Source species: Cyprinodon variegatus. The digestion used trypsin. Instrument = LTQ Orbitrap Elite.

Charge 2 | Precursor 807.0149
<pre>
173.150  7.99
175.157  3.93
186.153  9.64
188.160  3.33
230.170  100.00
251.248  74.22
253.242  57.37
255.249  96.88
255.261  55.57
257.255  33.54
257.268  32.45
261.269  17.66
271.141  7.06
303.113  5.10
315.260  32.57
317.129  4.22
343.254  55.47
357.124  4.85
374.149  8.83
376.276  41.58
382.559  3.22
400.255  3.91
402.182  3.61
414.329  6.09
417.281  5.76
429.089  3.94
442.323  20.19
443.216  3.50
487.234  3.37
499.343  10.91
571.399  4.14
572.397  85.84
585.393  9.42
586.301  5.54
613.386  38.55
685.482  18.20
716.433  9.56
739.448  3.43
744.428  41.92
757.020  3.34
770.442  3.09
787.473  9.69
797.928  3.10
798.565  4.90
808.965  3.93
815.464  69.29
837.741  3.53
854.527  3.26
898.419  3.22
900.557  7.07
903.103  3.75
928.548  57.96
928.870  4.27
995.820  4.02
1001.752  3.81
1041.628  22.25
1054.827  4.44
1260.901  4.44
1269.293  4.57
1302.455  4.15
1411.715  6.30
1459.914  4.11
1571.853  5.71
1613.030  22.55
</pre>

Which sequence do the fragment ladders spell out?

Precursor m/z 807.0149 at 2+ works out to 1612.015 Da neutral mass.

Take water plus a proton (19.018) as the start and read the y series from the C-terminus:
y1 376.276: +357.258 = K(+229.16)
y3 572.397: +196.121 = possibly P + V (order not shown)
y4 685.482: +113.085 = L/I
y5 798.565: +113.083 = L/I
Subtracting the last y ion from MH+: 814.46 = unidentified residues

The b-ion series, read from the N-terminus, with a start of 1.007 (one proton):
b1 343.254: +342.247 = L/I with the terminal +229.16
b2 442.323: +99.069 = V
b3 499.343: +57.020 = G
b4 613.386: +114.043 = N
b5 744.428: +131.042 = M
b6 815.464: +71.036 = A
b7 928.548: +113.084 = L/I
b8 1041.628: +113.080 = L/I
Subtracting water and the last b ion from MH+: 553.38 = unidentified residues

Reading, N- to C-terminus: [+229.1629]-LVGNMALL<196.121>K[+229.1629] (unresolved stretches are given as masses). I and L are not distinguished.

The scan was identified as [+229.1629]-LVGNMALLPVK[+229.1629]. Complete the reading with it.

PV accounts for the 196.121 gap (calc. 196.121).
Calculated mass 1612.015 Da; observed 1612.015 Da.

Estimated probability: 0.99
Annotation:
  376.276 y1
  572.397 y3
  685.482 y4
  798.565 y5
  343.254 b1
  442.323 b2
  499.343 b3
  613.386 b4
  744.428 b5
  815.464 b6
  928.548 b7
  1041.628 b8
  315.260 a1
  414.329 a2
  585.393 a4
  716.433 a5
  787.473 a6
  900.557 a7
  1613.030 prec
  271.141 internal VGN
  303.113 internal GNM
  317.129 internal NMA
  374.149 internal GNMA
  402.182 internal VGNM
  230.170 intact tag